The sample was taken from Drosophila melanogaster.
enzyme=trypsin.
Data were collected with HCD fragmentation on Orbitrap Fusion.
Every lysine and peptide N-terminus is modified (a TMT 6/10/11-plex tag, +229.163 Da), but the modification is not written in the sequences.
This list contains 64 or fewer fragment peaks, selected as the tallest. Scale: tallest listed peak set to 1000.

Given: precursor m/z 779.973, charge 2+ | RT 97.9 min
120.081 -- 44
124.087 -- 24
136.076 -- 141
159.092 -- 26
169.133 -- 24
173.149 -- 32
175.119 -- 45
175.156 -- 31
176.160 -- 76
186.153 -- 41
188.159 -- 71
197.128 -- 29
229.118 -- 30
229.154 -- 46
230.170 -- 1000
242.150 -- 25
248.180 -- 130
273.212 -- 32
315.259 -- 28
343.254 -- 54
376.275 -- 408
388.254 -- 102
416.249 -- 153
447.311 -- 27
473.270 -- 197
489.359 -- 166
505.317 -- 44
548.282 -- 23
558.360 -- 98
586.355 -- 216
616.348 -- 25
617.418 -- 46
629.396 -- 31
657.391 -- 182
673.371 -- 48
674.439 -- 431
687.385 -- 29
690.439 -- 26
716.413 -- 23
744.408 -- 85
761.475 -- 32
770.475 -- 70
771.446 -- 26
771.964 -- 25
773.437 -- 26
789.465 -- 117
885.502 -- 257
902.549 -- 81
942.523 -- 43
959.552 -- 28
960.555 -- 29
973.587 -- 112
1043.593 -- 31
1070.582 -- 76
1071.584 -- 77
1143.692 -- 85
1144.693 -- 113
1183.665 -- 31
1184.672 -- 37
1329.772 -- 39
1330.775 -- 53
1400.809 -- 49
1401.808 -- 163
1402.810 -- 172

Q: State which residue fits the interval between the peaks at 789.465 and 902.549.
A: Gap of 113.084 observed, consistent with residue mass 113.084 for leucine or isoleucine (L/I).

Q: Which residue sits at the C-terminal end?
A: K, lysine.

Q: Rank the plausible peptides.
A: {"WGLALDGQLK": "near certain"}

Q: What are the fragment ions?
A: imm(W) (159.092), internal-LD (229.118), cleaved tag (230.170), internal-QL (242.150), y1 (376.275), a1 (388.254), b1 (416.249), b2 (473.270), y2 (489.359), a3 (558.360), b3 (586.355), y3 (617.418), a4 (629.396), b4 (657.391), y4 (674.439), b5 (770.475), y5 (789.465), b6 (885.502), y6 (902.549), b7 (942.523), y7 (973.587), b8 (1070.582), b8 iso1 (1071.584), y9 (1143.692), y9 iso1 (1144.693), b9 (1183.665), b9 iso1 (1184.672)

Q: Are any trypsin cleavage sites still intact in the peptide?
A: No, none.

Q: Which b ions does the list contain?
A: b1, b2, b3, b4, b5, b6, b7, b8 and b9.